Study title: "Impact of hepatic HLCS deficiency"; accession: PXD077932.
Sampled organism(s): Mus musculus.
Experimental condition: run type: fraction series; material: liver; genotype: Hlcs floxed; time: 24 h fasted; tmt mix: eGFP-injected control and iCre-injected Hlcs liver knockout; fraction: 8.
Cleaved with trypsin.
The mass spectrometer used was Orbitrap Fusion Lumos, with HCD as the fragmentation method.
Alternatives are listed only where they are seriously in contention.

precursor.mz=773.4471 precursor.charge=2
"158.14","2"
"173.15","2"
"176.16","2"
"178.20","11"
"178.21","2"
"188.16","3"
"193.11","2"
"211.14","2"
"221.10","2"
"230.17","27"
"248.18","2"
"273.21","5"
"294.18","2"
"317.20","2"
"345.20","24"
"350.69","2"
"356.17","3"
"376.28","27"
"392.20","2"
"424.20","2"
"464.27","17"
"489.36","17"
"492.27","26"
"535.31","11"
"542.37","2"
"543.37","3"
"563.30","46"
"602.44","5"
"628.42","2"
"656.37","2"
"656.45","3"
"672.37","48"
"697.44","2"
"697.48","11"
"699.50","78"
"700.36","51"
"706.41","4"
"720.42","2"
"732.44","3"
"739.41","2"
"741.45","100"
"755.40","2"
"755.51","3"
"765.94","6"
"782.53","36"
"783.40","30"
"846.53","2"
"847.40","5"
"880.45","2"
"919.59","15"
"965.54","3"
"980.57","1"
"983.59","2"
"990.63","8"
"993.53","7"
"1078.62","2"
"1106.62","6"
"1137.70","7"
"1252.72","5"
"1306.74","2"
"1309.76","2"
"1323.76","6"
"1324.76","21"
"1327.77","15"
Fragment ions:
211.14	internal-PL
230.17	intact tag
317.20	a(1)
345.20	b(1)
350.69	b(4)²⁺
356.17	internal-FAH
376.28	y(1)
424.20	b(5)²⁺
464.27	a(2)
489.36	y(2)
492.27	b(2)
535.31	a(3)
563.30	b(3)
602.44	y(3)
672.37	a(4)
699.50	y(4)
700.36	b(4)
741.45	parent-CH4SO²⁺
782.53	y(5)-CH4SO
783.40	b(5)-CH4SO
846.53	y(5)
847.40	b(5)
880.45	b(6)-CH4SO
919.59	y(6)-CH4SO
983.59	y(6)
990.63	y(7)-CH4SO
993.53	b(7)-CH4SO
1106.62	b(8)-CH4SO
1137.70	y(8)-CH4SO
Sequence: (tmt)-DFAHM(ox)PLLK(tmt)
Confidence in the match: 99%
PTMs: a TMT 6/10/11-plex tag on the N-terminus, oxidation on M5 and a TMT 6/10/11-plex tag on K9; Theoretical neutral mass: 1544.8791 Da; Mass error: +0.4 ppm; Bond coverage: 8 of 8; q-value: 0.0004; Protein match: Sterol 26-hydroxylase, mitochondrial (Cyp27a1, Q9DBG1); Position in protein: 381-389; Protein's organism: Mus musculus